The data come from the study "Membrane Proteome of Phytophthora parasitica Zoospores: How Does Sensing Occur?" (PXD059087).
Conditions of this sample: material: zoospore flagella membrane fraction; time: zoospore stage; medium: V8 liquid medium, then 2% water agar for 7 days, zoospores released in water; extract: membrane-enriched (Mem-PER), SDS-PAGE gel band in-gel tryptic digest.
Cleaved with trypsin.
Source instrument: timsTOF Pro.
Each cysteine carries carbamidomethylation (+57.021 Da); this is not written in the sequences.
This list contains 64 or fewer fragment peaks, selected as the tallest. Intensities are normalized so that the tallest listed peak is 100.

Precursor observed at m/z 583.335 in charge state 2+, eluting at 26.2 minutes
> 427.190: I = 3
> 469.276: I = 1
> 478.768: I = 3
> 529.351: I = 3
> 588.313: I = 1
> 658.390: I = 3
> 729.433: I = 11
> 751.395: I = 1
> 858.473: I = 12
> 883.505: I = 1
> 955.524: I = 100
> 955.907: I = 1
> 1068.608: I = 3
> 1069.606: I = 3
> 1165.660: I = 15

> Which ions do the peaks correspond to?
y5 = 529.35, y6 +E = 658.39, y7 +A = 729.43, y8 +E = 858.47, y9 +P = 955.52, y10 +L = 1068.61, precursor = 1165.66, y10 M+1 = 1069.61

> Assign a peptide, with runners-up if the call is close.
PLPEAEAGILR [almost certain]

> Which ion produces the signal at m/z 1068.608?
Ion y10 is the peak at m/z 1068.608: the last 10 residues (LPEAEAGILR), charge 1+.

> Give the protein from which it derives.
Annexin (Annexin) Family (AM587_10006581, A0A0W8DM90), residues 94 to 104 (shared; other genes: 1).

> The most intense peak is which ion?
The signal at m/z 955.524 is annotated y9: the last 9 residues (PEAEAGILR), charge 1+.